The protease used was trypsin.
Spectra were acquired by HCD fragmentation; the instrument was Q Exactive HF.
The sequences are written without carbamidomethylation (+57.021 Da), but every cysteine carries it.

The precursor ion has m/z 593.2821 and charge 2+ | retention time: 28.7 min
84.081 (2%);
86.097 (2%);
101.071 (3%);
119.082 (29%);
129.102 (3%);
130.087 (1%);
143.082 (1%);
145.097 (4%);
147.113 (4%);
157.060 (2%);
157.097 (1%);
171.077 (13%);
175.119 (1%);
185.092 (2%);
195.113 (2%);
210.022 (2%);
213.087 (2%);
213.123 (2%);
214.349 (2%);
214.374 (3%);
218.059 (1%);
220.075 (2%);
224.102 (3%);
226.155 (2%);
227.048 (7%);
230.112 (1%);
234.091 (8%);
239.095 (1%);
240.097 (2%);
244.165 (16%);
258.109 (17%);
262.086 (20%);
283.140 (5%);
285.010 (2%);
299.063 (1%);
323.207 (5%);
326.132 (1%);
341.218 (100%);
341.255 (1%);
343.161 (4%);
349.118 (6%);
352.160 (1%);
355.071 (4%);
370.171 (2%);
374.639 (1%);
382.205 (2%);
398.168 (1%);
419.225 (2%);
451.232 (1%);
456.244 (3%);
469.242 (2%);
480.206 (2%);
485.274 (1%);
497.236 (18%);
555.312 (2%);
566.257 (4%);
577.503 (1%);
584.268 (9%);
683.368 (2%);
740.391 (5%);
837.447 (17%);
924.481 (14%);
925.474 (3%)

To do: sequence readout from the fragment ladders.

Since the precursor at m/z 593.2821 has charge 2+, its neutral mass is 1184.550 Da.

For the y series, read from the C-terminus and start from water plus a proton (19.018):
y1 147.113: +128.095 = K
y2 244.165: +97.052 = P
y3 341.218: +97.053 = P
y4 456.244: +115.026 = D
y5 555.312: +99.068 = V
y6 683.368: +128.056 = Q
y7 740.391: +57.023 = G
y8 837.447: +97.056 = P
y9 924.481: +87.034 = S
Last y ion to MH+: 261.08 = a gap, perhaps C(+57.02) + T, or M(+15.99) + N

From the N-terminus, the b series, with one proton (1.007) as its origin:
b2 262.086: +261.079 = a gap, perhaps C(+57.02) + T, or M(+15.99) + N
b3 349.118: +87.032 = S

Result: [gap 261.079]SPGQVDPPK, incomplete where a mass is shown.

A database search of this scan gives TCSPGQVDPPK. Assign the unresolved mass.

261.079 Da is TC[Carbamidomethyl], whose residues add up to 261.078.
The whole peptide comes to 1184.550 Da, against 1184.550 measured.

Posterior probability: 0.99
Peak labels:
mz,ion
147.113,y1
244.165,y2
341.218,y3
456.244,y4
555.312,y5
683.368,y6
740.391,y7
837.447,y8
419.225,y8++
924.481,y9
262.086,b2
349.118,b3
129.102,y1-H2O
130.087,y1-NH3
226.155,y2-H2O
323.207,y3-H2O
234.091,a2
584.268,p-H2O++
157.097,internal SP-CO
185.092,internal SP
195.113,internal PP
213.087,internal DP
283.140,internal PGQ
343.161,internal QVD
370.171,internal SPGQ
382.205,internal PGQV
497.236,internal PGQVD
84.081,imm K-NH3
101.071,imm Q